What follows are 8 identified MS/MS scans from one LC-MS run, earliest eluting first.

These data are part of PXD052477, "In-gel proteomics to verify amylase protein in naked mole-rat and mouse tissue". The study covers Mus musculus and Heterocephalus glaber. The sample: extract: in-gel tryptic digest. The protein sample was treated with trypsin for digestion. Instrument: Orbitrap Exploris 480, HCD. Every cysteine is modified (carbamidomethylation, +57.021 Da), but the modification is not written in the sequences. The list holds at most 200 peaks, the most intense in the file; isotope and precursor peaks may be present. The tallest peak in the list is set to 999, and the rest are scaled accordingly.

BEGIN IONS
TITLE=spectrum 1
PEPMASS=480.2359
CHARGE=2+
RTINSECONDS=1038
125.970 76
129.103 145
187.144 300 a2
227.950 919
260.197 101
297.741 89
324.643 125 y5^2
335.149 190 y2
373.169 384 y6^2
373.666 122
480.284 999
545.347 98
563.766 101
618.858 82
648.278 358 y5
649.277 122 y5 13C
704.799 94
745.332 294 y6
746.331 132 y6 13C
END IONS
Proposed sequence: TLPPTDCR
Probability: 90%
Other contenders: none close
Elemental formula: C39H66N12O14S | Explained intensity: 40%

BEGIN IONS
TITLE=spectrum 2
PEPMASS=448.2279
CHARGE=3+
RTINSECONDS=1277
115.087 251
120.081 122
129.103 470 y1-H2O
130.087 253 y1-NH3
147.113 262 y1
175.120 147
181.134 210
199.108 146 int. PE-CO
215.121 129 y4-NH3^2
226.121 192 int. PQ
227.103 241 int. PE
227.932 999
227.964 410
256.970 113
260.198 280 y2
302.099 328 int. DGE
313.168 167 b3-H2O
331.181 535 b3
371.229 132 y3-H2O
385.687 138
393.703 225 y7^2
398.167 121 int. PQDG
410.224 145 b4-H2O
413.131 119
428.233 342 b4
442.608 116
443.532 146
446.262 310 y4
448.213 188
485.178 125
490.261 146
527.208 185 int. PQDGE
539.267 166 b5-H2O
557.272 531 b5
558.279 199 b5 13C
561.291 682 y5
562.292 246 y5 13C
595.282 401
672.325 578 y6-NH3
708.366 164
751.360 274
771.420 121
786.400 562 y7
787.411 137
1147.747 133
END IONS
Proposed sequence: KAMPEPQDGELK
Probability: 99%
Other contenders: none close
Elemental formula: C57H95N15O20S | Explained intensity: 62%

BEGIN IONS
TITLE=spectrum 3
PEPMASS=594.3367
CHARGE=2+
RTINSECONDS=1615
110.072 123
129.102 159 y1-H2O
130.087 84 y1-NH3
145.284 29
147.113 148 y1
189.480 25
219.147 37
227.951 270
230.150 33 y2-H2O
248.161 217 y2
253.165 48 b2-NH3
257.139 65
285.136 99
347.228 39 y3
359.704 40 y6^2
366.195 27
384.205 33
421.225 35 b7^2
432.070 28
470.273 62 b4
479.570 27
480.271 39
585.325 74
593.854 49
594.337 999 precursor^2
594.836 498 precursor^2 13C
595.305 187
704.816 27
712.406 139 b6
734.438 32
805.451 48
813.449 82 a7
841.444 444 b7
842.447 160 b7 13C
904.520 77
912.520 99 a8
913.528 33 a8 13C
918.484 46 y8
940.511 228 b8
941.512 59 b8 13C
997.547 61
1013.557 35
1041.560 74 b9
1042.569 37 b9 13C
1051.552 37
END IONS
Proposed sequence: LRAELEEVTK
Probability: 99%
Other contenders: none close
Elemental formula: C51H90N14O18 | Explained intensity: 72%

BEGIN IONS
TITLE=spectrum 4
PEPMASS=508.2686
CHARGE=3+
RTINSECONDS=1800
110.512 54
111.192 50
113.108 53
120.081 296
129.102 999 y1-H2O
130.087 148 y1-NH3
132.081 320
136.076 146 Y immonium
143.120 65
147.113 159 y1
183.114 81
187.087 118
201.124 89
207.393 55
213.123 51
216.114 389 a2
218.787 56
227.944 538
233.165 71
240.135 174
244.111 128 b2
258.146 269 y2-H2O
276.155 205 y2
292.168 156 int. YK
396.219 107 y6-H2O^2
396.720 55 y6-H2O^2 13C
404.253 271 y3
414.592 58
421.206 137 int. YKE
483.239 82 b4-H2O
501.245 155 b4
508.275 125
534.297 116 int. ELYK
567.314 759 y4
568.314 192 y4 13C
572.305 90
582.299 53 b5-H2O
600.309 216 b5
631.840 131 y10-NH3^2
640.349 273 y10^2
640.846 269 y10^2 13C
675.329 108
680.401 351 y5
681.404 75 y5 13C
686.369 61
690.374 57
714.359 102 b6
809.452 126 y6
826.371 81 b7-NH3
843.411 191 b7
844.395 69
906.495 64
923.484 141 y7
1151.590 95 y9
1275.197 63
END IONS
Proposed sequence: GWKEVNELYKEK
Probability: 99%
Other contenders: none close
Elemental formula: C70H107N17O21 | Explained intensity: 70%

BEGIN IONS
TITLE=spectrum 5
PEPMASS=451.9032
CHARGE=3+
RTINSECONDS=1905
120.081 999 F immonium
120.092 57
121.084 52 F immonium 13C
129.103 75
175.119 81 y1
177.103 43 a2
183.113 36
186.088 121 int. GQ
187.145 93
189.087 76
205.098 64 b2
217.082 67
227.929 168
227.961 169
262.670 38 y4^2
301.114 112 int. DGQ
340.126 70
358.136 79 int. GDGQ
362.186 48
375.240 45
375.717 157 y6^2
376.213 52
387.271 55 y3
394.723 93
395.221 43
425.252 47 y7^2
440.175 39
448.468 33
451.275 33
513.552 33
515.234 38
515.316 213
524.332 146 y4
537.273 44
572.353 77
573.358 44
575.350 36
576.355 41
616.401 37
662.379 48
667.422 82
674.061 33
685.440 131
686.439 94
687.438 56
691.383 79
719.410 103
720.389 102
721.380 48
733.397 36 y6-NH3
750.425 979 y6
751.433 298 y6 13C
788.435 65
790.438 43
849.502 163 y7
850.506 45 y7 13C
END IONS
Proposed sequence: FGDGQVPEHVLR
Probability: 99%
Other contenders: none close
Elemental formula: C60H92N18O18 | Explained intensity: 57%

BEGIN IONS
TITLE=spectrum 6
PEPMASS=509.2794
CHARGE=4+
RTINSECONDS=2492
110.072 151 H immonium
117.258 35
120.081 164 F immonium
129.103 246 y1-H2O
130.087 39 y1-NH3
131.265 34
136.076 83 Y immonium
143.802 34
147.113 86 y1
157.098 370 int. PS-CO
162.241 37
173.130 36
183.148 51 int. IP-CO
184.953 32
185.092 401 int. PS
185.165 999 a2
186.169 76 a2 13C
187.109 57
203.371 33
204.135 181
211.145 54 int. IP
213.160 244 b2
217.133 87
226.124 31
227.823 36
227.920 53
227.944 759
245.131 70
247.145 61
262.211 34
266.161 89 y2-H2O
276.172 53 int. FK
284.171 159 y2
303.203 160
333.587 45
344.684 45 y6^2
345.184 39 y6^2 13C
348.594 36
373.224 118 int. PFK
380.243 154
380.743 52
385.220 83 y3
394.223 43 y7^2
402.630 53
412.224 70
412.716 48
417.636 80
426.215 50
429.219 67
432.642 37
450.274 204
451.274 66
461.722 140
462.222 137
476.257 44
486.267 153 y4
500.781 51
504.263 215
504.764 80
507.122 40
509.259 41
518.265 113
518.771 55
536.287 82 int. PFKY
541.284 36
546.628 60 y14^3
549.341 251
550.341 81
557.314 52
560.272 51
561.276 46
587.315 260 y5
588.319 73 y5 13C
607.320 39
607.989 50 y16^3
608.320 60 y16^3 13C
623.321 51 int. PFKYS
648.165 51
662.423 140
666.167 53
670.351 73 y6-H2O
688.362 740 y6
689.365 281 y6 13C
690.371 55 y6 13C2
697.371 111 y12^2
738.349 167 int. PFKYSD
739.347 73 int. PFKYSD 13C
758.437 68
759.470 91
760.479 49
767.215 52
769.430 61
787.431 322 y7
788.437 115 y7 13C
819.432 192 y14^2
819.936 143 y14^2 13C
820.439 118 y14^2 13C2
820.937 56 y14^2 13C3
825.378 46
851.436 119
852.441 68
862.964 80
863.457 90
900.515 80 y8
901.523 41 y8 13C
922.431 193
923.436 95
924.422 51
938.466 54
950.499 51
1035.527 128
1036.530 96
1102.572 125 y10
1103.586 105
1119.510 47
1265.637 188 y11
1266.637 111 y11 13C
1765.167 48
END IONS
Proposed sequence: VIPSPFKYSDIVTTTTHK
Probability: 99%
Other contenders: none close
Elemental formula: C94H148N22O28 | Explained intensity: 55%

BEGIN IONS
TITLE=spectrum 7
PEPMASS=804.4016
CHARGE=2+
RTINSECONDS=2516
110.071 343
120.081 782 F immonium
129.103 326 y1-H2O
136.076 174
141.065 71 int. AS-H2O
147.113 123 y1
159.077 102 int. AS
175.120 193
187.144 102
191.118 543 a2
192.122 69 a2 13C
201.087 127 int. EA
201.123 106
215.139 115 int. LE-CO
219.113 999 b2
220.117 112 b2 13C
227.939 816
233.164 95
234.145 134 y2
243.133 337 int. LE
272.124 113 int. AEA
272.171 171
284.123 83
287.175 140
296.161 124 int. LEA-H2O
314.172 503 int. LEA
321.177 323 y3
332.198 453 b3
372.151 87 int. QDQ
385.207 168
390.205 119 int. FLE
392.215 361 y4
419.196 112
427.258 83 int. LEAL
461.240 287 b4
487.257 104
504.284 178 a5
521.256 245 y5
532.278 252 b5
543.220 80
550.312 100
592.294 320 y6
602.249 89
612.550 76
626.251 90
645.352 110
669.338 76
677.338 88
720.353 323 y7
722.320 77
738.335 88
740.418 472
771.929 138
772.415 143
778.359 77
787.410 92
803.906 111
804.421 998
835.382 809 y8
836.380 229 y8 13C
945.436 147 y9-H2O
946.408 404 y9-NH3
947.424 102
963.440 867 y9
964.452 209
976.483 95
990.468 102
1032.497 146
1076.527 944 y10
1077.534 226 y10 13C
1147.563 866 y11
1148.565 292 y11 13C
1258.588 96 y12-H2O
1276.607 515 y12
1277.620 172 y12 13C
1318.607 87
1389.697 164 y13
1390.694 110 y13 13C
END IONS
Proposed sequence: AFLEALQDQAEASSK
Probability: 99%
Other contenders: none close
Elemental formula: C69H110N18O26 | Explained intensity: 68%

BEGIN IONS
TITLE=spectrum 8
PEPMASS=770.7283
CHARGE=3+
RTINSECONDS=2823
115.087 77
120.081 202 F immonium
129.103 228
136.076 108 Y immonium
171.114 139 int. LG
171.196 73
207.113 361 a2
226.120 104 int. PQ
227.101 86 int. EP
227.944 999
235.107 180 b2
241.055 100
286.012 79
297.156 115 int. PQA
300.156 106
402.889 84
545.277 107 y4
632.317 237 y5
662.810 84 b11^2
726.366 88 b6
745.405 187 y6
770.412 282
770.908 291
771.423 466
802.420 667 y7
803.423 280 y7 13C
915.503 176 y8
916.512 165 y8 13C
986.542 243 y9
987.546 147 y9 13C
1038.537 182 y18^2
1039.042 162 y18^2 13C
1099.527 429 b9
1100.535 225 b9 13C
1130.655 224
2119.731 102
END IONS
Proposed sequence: SFATYRPFEPQALGLSPSWR
Probability: 90%
Other contenders: none close
Elemental formula: C108H156N28O29 | Explained intensity: 60%